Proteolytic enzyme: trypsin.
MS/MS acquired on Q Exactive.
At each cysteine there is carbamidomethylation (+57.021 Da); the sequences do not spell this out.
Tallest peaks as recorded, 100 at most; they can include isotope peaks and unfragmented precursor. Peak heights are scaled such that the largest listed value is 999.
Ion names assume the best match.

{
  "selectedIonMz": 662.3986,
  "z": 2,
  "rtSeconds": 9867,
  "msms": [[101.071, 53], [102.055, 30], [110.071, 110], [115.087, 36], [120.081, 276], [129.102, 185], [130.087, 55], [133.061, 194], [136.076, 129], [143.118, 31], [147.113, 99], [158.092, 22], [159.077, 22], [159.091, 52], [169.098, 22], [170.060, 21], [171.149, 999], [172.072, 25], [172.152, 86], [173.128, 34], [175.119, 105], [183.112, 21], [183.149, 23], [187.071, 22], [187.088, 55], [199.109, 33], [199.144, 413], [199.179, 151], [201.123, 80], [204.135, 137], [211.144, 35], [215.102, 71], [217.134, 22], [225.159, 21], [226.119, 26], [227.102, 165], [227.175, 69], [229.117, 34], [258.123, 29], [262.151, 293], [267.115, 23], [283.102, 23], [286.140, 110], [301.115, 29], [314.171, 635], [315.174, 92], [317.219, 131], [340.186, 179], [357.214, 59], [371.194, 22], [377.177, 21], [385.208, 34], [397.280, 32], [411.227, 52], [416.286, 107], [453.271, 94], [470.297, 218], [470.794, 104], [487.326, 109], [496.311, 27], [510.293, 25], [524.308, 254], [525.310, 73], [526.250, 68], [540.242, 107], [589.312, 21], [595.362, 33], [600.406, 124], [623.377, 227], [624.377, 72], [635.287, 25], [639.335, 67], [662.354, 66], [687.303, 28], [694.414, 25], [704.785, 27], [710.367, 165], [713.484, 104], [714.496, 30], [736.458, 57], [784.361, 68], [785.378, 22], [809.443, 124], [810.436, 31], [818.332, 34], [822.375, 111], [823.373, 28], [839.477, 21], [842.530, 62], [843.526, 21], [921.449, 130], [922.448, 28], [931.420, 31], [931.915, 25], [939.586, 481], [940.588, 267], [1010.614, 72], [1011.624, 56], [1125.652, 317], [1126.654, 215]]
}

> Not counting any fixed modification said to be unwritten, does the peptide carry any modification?
None.

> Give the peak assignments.
171.149  a2
314.171  b3
939.586  y9
199.144  b2
1125.652  y11
940.588  y9 M+1
524.308  PEILA internal
623.377  PEILAV internal
470.297  y9²⁺
1126.654  y11 M+1
129.102  y1-H2O
340.186  PEI internal
227.102  PE internal
199.179  IL-CO internal
204.135  y2
317.219  y3
600.406  y6
286.140  VDA internal
487.326  y5
416.286  y4
147.113  y1
453.271  PEIL internal
315.174  b3 M+1
172.152  a2 M+1
525.310  PEILA internal M+1
624.377  PEILAV internal M+1
215.102  VD internal
227.175  IL internal
842.530  y8
357.214  a4
130.087  y1-NH3
385.208  b4
199.109  PE-CO internal
397.280  ILAV internal
102.055  E immonium
187.071  DA internal
169.098  AP internal
159.077  DA-CO internal
843.526  y8 M+1

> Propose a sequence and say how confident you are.
VVDAPEILAVIGK
Probability: 0.99

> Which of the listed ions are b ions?
b2, b3 and b4.

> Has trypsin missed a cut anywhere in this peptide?
None were missed.